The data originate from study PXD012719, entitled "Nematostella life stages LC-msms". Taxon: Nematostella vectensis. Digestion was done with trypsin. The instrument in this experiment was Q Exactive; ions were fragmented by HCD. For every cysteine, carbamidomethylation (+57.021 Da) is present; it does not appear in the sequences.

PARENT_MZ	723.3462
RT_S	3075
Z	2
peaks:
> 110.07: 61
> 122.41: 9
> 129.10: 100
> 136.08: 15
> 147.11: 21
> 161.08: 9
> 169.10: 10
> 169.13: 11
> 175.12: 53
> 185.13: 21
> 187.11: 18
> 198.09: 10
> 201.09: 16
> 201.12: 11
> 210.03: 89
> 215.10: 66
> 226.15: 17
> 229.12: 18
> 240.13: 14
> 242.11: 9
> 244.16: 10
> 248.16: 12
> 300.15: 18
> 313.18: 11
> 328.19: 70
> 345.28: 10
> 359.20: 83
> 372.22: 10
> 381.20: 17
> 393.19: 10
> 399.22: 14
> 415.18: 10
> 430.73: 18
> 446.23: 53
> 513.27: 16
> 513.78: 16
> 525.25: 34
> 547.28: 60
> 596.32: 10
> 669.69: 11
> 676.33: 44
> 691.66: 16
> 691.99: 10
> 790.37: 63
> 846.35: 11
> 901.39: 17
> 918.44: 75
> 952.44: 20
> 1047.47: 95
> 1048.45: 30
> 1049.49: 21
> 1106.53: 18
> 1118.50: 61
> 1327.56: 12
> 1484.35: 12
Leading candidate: VDLAEQNETSPSR
Confidence: 0.99
Alternative assignments: none close
Theoretical neutral mass: 1444.6794 Da
Intensity explained: 55%
Backbone bonds with an ion: 10 of 12
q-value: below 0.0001
Residues the ladder does not order: V1-D2, P11-S12
Peak annotations: {"1047.47": "y9", "359.20": "y3", "918.44": "y8", "328.19": "b3", "215.10": "b2", "790.37": "y7", "1118.50": "y10", "547.28": "y5", "175.12": "y1", "446.23": "y4", "676.33": "y6", "185.13": "int LA", "300.15": "int DLA", "187.11": "a2", "229.12": "int DL", "901.39": "y8-NH3", "201.09": "int AE", "399.22": "b4", "201.12": "int DL-CO", "415.18": "int ETSP"}